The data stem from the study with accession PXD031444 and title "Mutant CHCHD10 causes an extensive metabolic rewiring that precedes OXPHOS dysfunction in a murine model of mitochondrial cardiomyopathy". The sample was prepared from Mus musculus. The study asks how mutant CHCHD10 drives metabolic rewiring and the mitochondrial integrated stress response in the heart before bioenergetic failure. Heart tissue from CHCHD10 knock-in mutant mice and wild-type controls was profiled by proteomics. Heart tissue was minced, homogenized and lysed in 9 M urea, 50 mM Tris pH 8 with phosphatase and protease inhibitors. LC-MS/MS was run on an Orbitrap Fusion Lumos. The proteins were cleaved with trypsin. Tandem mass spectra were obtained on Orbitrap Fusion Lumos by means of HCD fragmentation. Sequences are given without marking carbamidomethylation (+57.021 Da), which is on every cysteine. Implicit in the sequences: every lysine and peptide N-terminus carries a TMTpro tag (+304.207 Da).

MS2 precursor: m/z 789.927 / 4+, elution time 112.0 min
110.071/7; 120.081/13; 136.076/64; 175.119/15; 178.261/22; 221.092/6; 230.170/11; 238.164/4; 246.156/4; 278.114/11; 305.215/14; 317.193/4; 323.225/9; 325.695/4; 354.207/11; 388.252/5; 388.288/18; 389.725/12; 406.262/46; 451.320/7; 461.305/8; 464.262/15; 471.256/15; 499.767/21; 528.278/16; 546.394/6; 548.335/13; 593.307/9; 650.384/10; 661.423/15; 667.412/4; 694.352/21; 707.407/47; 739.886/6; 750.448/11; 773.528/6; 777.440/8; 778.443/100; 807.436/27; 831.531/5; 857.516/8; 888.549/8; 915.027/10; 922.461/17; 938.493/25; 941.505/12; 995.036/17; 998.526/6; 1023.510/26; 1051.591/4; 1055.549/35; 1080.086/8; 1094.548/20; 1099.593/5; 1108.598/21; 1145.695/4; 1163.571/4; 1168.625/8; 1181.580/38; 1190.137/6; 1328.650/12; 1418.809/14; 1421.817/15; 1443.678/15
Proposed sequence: TPFGAYGGLLKDFSATDLTEFAAR (prob. 0.99)
Modified residues: only the fixed ones | Cleavages seen: 22 of 23 | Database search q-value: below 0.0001 | Source protein: 3-ketoacyl-CoA thiolase, mitochondrial (Acaa2, Q8BWT1) | Taxon: Mus musculus | Neutral mass: 3155.679 Da | Stretches of unproven order: P2-F3
Peak annotations: y1 +R (175.119), y2 +A (246.156), y3 +A (317.193), y4 +F (464.262), y5 +E (593.307), y6 +T (694.352), y7 +L (807.436), y8 +D (922.461), y9 +T (1023.510), y10 +A (1094.548), y11 +S (1181.580), y12 +F (1328.650), y13 +D (1443.678), y14²⁺ +K (938.493), y15²⁺ +L (995.036), y17²⁺ +GL (1080.086), y18²⁺ +G (1108.598), y19²⁺ +Y (1190.137), b1 +T (406.262), b3 +PF (650.384), b4 +G (707.407), b5 +A (778.443), b6 +Y (941.505), b7 +G (998.526), b8 +G (1055.549), b9 +L (1168.625), b11²⁺ +LK (857.516), b12²⁺ +D (915.027), y11-H2O (1163.571), y18-H2O²⁺ (1099.593), a5 (750.448), internal-YG (221.092), internal-YGG (278.114), internal-LK (546.394), internal-KD (548.335), internal-LKD (661.423), imm. F (120.081), imm. Y (136.076), intact tag (305.215)